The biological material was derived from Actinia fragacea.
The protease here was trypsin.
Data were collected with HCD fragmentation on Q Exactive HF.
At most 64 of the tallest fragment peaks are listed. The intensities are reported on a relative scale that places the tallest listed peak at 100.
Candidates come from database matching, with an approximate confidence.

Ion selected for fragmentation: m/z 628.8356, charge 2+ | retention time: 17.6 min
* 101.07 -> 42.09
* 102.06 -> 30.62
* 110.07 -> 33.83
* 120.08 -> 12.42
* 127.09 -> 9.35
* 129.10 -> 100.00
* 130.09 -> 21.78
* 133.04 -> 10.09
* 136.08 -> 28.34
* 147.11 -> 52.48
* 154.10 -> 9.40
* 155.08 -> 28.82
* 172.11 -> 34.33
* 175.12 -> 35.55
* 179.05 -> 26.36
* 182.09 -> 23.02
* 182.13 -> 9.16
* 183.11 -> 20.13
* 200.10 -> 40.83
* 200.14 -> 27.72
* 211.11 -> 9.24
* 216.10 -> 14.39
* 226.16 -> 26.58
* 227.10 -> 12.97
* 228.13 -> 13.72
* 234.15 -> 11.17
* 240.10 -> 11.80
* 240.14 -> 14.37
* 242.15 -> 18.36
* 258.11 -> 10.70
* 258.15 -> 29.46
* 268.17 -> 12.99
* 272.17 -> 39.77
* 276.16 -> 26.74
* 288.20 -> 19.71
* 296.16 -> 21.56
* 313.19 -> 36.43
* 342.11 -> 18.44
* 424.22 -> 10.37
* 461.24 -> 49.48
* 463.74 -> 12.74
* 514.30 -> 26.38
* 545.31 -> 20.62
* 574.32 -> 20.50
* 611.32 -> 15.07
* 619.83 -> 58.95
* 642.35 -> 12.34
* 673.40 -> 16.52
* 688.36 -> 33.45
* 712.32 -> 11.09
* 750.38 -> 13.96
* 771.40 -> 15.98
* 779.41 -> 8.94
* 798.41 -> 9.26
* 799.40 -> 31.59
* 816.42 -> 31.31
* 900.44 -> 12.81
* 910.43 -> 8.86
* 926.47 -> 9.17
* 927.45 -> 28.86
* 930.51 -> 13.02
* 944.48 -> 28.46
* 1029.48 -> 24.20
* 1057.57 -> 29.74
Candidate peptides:
  QALQQNLGQEK - 99%
PTMs: none; Chemical formula: C52H89N17O19; Mass error: +3.6 ppm; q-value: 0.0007; Source protein: Protein CASC4-like isoform X1 (LOC116302212, A0A6P8IKI6); Position in protein: 103-113; Order not shown by the fragments: Q1-A2, G8-Q9
Peak annotations: y1-H2O (129.10); p-H2O++ (619.83); y1 (147.11); y4 (461.24); a1 (101.07); b2 (200.10); b3 (313.19); a2 (172.11); y6 (688.36); y7-NH3 (799.40); y7 (816.42); imm E (102.06); y9 (1057.57); y2-H2O (258.15); y8-NH3 (927.45); y8 (944.48); int NL-CO (200.14); y2 (276.16); b2-H2O (182.09); y1-NH3 (130.09); b3-NH3 (296.16); y5 (574.32); int LQ (242.15); int NL (228.13); y8-H2O++ (463.74); int QE-H2O (240.10); int QE (258.11); b4-NH3 (424.22); y7-H2O (798.41); y8-H2O (926.47); b7-NH3 (779.41)